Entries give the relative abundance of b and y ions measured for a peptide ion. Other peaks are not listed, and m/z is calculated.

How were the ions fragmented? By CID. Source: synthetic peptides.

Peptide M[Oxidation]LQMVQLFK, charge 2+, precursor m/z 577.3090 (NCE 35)
261.127 250 b2
294.181 208 y2
383.220 6 y6^2
389.185 307 b3
407.265 241 y3
447.249 31 y7^2
520.226 129 b4
535.324 442 y4
619.294 231 b5
634.392 314 y5
747.353 101 b6
765.433 645 y6
860.437 199 b7
893.491 999 y7
1006.575 46 y8
1007.505 260 b8

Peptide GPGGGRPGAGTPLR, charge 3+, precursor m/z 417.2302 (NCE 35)
155.081 37 b2
175.119 4 y1
193.132 4 y3^2
212.103 11 b3
241.627 3 b6^2
243.655 1 y4^2
269.124 6 b4
272.166 1 y5^2
288.203 1 y2
290.154 1 b7^2
307.685 1 y6^2
318.664 1 b8^2
326.146 1 b5
354.183 8 b9^2
382.694 4 b10^2
385.256 21 y3
433.217 11 b11^2
462.772 4 y9^2
482.247 8 b6
486.303 2 y4
491.283 32 y10^2
519.794 59 y11^2
538.286 2 b13^2
543.325 5 y5
548.305 999 y12^2
579.300 1 b7
596.831 2 y13^2
614.362 1 y6
636.321 1 b8
671.383 1 y7
707.358 1 b9
764.380 1 b10
768.436 2 y8
865.427 1 b11
924.537 1 y9

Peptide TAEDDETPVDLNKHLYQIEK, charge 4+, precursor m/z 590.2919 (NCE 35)
173.092 71 b2
195.123 2 y3^2
259.153 1 y4^2
276.155 4 y2
302.135 32 b3
340.684 5 y5^2
353.538 2 y8^3
389.239 8 y3
391.552 3 y9^3
397.226 14 y6^2
417.162 27 b4
429.247 14 y10^3
465.756 26 y7^2
467.589 12 y11^3
500.612 8 y12^3
517.298 16 y4
522.574 23 b14^3
529.803 28 y8^2
532.963 999 y13^3
560.269 31 b15^3
609.660 68 y15^3
614.623 3 b16^3
643.367 105 y10^2
657.309 12 b17^3
661.231 90 b6
680.361 99 y5
695.004 7 b18^3
700.880 96 y11^2
714.828 44 b13^2
729.359 47 y18^3
750.414 97 y12^2
762.279 69 b7
783.358 22 b14^2
793.445 22 y6
798.941 814 y13^2
839.900 4 b15^2
849.465 121 y14^2
859.332 5 b8
913.986 42 y15^2
930.504 16 y7
958.400 1 b9
1029.013 32 y17^2
1042.003 1 b18^2
1058.599 1 y8
1073.427 2 b10
1106.524 1 b19^2
1172.642 1 y9
1186.511 1 b11
1285.726 1 y10
1300.554 1 b12

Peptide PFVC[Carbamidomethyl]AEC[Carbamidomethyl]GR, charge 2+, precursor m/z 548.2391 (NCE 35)
175.119 40 y1
232.140 35 y2
245.128 610 b2
261.110 22 y4^2
344.197 266 b3
392.171 121 y3
426.179 61 y7^2
499.713 96 y8^2
504.228 192 b4
521.214 476 y4
575.265 61 b5
592.251 320 y5
704.307 116 b6
752.281 915 y6
851.350 999 y7
864.338 32 b7
921.359 47 b8
998.418 100 y8

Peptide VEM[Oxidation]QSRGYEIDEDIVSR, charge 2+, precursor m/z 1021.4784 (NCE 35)
361.219 33 y3
474.303 789 y4
484.219 203 b8^2
538.267 77 y9^2
548.740 20 b9^2
589.330 285 y5
591.244 58 b5
648.309 101 y11^2
662.796 49 b11^2
718.373 999 y6
726.360 120 y12^2
727.317 70 b12^2
747.345 94 b6
784.830 44 b13^2
804.367 63 b7
833.400 196 y7
833.905 196 y14^2
841.372 140 b14^2
907.423 315 y15^2
934.423 82 b16^2
946.484 950 y8
967.430 227 b8
1075.527 39 y9
1096.473 195 b9
1209.557 91 b10
1238.590 21 y10
1295.611 208 y11
1324.584 804 b11
1453.626 86 b12
1538.745 28 y13
1568.653 413 b13
1681.737 19 b14
1780.806 25 b15